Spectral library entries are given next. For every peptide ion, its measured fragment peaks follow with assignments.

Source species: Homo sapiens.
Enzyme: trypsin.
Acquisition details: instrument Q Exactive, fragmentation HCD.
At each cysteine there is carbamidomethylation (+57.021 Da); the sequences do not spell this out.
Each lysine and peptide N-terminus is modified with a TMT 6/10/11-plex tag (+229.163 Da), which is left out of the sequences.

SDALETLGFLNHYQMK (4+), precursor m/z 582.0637
120.081	40	F immonium
177.102	9	?
187.144	16	?
213.087	10	?
230.170	52	intact tag
235.083	12	?
248.181	19	?
252.109	16	int(NH)
376.276	60	y1
432.230	79	b2
447.313	27	?
468.253	21	y5 2+
475.272	12	a3
499.241	8	?
503.267	100	b3
507.317	40	y2
525.273	9	y6 2+
529.319	21	?
567.298	20	?
569.284	10	?
588.356	13	a4
594.383	11	?
614.833	16	?
616.352	78	b4
618.349	15	y3-NH3
634.373	9	?
635.376	48	y3
666.346	9	?
671.373	10	?
680.346	21	?
683.861	20	y9 2+
715.398	23	?
717.402	13	a5
745.394	56	b5
798.439	64	y4
814.469	10	?
828.431	34	b6-H2O
846.441	20	b6
885.503	12	?
935.500	13	y5
Conf.: very strong, 99%

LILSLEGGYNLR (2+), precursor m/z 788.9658
120.081	15	?
136.076	30	Y immonium
175.119	31	y1
230.170	100	intact tag
243.134	7	int(LE)
248.181	23	?
301.208	6	?
315.259	30	a1
343.254	62	b1
376.276	39	?
428.344	7	a2
456.337	25	b2
458.245	14	?
477.324	18	?
559.326	14	?
569.422	19	b3
604.297	13	?
608.358	12	?
608.860	16	?
656.456	14	b4
657.889	11	?
658.399	21	?
679.355	22	y6
713.442	7	?
714.935	10	?
715.438	13	?
719.428	6	?
769.541	7	b5
773.476	13	?
915.482	12	?
929.527	7	?
955.599	6	b7
1008.512	19	y9
1012.623	7	b8
1085.589	7	?
1121.600	31	y10
1234.680	26	y11
1418.796	12	?
1419.792	34	?
1422.809	22	?
Conf.: very strong, 99%

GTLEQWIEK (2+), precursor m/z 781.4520
159.092	9	W immonium
188.160	8	?
230.170	100	intact tag
248.180	12	?
259.196	6	a1
287.191	13	b1
344.213	7	?
360.244	18	a2
376.276	70	y1
388.239	39	b2
473.328	22	a3
487.308	6	y2-H2O
501.324	28	b3
505.318	55	y2
602.371	12	a4
618.402	31	y3
630.366	63	b4
647.393	11	?
730.429	20	a5
758.424	82	b5
772.444	12	precursor-H2O 2+
772.941	17	precursor-NH3 2+
804.481	35	y4
915.513	10	y5-NH3
916.508	30	a6
932.539	19	y5
944.504	49	b6
1029.590	6	a7
1057.587	29	b7
1061.582	13	y6
1174.669	7	y7
1186.628	20	b8
1204.638	7	?
1332.731	15	?
1387.776	5	?
1389.770	6	?
1403.772	28	?
1404.774	35	?
1405.775	36	?
1407.780	42	?
Conf.: very strong, 99%

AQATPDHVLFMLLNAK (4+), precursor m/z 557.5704
120.081	4	F immonium
175.119	2	?
230.170	19	intact tag
248.181	3	?
264.154	4	?
322.151	3	?
343.254	3	?
350.146	3	int(PDH)
359.212	2	?
376.276	37	y1
429.265	3	b2
444.302	2	?
447.312	27	y2
452.746	6	?
461.751	41	?
466.743	8	b7-H2O 2+
472.298	3	?
475.246	6	?
475.748	100	b7 2+
500.304	4	b3
511.285	14	?
516.276	6	b8-H2O 2+
524.782	3	?
525.282	74	b8 2+
544.329	16	y3-NH3
561.356	37	y3
567.828	3	?
572.326	4	?
572.819	3	b9-H2O 2+
575.351	2	?
581.824	56	b9 2+
601.351	17	b4
641.362	7	?
655.359	20	b10 2+
657.413	7	y4-NH3
674.437	6	y4
682.433	2	?
720.879	2	b11 2+
813.431	36	b6
950.489	6	b7
Conf.: very strong, 99%